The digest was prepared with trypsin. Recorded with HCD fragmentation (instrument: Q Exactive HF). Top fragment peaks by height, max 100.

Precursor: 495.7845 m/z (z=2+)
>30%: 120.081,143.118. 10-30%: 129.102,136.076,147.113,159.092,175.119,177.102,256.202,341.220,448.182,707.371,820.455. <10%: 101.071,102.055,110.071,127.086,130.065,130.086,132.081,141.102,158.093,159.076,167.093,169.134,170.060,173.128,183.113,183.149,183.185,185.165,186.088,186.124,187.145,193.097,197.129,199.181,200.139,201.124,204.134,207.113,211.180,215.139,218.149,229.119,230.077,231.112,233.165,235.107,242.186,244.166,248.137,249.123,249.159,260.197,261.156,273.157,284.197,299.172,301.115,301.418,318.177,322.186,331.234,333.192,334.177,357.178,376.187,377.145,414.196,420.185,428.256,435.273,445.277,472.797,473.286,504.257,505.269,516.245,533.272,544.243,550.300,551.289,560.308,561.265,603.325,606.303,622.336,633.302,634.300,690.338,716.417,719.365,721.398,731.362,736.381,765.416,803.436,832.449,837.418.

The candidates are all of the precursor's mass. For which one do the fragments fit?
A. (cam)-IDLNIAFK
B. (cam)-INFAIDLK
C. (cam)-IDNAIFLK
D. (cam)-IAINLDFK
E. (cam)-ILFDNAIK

Option E: (cam)-ILFDNAIK.

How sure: fairly high
Annotated peaks: imm F (120.081), y1-18 (129.102), y1-17 (130.086), a1 (143.118), y1 (147.113), y2-18 (242.186), a2 (256.202), y2 (260.197), b2 (284.197), NAI internal (299.172), DNA internal (301.115), y3 (331.234), LFD internal (376.187), FDN internal (377.145), DNAI internal (414.196), y4 (445.277), FDNA internal (448.182), y5 (560.308), y6 (707.371), y7-17 (803.436), y7 (820.455)